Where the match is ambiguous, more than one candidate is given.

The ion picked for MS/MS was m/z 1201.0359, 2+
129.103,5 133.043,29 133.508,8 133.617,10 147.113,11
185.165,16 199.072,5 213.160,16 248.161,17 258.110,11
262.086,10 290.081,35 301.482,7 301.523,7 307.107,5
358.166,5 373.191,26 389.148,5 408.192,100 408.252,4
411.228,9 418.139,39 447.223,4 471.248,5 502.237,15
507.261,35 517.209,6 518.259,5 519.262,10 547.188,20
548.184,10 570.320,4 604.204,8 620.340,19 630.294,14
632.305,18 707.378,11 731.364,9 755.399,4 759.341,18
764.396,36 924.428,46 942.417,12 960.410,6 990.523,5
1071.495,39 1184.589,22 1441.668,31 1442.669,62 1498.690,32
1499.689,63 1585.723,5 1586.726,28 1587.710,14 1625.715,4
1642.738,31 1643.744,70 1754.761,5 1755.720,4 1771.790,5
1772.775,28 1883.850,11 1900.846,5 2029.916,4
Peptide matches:
1. IVC[Carbamidomethyl]EQEGSGPC[Carbamidomethyl]LFC[Carbamidomethyl]GSLVC[Carbamidomethyl]TK (near certain, 99%)
Mods: carbamidomethylation on C3, carbamidomethylation on C11, carbamidomethylation on C14 and carbamidomethylation on C19 | Calculated mass: 2400.0582 Da | Bonds covered: 18 of 20 | From protein: Activating signal cointegrator 1 (TRIP4, A0A8V0ZUQ7) | Position in protein: 291-311 | Organism: Gallus gallus | Measured neutral mass: 2400.057 Da | Order not shown by the fragments: I1-V2, P10-C11
Fragment ions:
129.103,5 [y1-H2O] 133.043,29 [imm(C(cam))] 133.508,8 [?] 133.617,10 [?] 147.113,11 [y1]
185.165,16 [a2] 199.072,5 [?] 213.160,16 [b2] 248.161,17 [y2] 258.110,11 [int EQ]
262.086,10 [int C[Carbamidomethyl]T] 290.081,35 [int C[Carbamidomethyl]E] 301.482,7 [?] 301.523,7 [?] 307.107,5 [?]
358.166,5 [?] 373.191,26 [b3] 389.148,5 [int VC[Carbamidomethyl]E] 408.192,100 [y3] 408.252,4 [?]
411.228,9 [?] 418.139,39 [int C[Carbamidomethyl]EQ] 447.223,4 [?] 471.248,5 [?] 502.237,15 [b4]
507.261,35 [y4] 517.209,6 [int VC[Carbamidomethyl]EQ] 518.259,5 [?] 519.262,10 [?] 547.188,20 [?]
548.184,10 [?] 570.320,4 [?] 604.204,8 [?] 620.340,19 [y5] 630.294,14 [b5]
632.305,18 [?] 707.378,11 [y6] 731.364,9 [?] 755.399,4 [?] 759.341,18 [b6]
764.396,36 [y7] 924.428,46 [y8] 942.417,12 [?] 960.410,6 [b9] 990.523,5 [?]
1071.495,39 [y9] 1184.589,22 [y10] 1441.668,31 [y12] 1442.669,62 [?] 1498.690,32 [y13]
1499.689,63 [?] 1585.723,5 [y14] 1586.726,28 [?] 1587.710,14 [?] 1625.715,4 [y15-NH3]
1642.738,31 [y15] 1643.744,70 [?] 1754.761,5 [y16-NH3] 1755.720,4 [?] 1771.790,5 [y16]
1772.775,28 [?] 1883.850,11 [?] 1900.846,5 [?] 2029.916,4 [?]

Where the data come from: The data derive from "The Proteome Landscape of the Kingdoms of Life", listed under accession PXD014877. Recorded for this sample: organism: Gallus gallus; fraction: high-pH fraction 7. Peptides were generated by digestion with trypsin. The fragmentation method was HCD, and the measurements were made on Q Exactive.